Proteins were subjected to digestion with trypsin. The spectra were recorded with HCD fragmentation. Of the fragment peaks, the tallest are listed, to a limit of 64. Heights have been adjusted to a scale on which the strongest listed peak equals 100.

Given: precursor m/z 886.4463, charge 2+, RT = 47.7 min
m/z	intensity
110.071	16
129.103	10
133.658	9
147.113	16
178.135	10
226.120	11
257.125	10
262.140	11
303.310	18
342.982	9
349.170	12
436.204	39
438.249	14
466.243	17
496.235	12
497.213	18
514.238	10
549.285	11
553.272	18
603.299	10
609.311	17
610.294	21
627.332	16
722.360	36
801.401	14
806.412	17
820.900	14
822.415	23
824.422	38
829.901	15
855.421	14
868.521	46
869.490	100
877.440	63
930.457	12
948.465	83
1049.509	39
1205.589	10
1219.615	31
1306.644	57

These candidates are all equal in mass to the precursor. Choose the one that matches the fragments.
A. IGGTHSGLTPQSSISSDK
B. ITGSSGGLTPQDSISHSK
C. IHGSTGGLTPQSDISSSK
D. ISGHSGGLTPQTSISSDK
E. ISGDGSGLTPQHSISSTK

Which one? A, IGGTHSGLTPQSSISSDK. Ion types: b and y; matched: 16 for A, 2 for B, 8 for C, 6 for D and 2 for E.

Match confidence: firm, 99%
Peaks accounted for: imm. H 110.071; y1-H2O 129.103; y1 147.113; int. PQ 226.120; y2 262.140; y3 349.170; y4 436.204; b5 466.243; y5 549.285; b6 553.272; b13-H2O(2+) 603.299; b7 610.294; y14(2+) 722.360; y16(2+) 801.401; b9-H2O 806.412; y17-H2O(2+) 820.900; b9 824.422; y17(2+) 829.901; precursor-H2O(2+) 877.440; y9-H2O 930.457; y9 948.465; y10 1049.509; b13-H2O 1205.589; y12 1219.615; y13 1306.644